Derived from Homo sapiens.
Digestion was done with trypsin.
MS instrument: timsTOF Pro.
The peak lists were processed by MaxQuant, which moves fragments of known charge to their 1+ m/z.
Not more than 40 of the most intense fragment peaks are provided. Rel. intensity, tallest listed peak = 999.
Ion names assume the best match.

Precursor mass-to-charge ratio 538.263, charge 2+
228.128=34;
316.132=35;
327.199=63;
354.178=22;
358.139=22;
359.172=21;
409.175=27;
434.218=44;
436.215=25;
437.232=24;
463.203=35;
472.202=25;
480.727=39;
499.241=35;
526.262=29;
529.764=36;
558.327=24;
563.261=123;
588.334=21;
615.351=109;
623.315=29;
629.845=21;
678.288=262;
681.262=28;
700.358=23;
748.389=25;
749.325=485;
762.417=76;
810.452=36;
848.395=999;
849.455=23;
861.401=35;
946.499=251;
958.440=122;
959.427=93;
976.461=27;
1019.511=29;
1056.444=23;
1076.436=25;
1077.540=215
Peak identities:
ion	m/z
y3	434.218
y4	563.261
y5	678.288
y6	749.325
y7	848.395
y8	976.461
y8-18	958.440
y8-17	959.427
ID: VQVADEVC(+57.02)R (0.99)
Mods: carbamidomethylation on C8
Formula: C43H74N14O16S
Calculated mass: 1074.5128 Da
Matched intensity: 60%
Protein: Destrin (DSTN, P60981)
Cleavage: one end was not made by the enzyme
Order taken from the database: V7-R9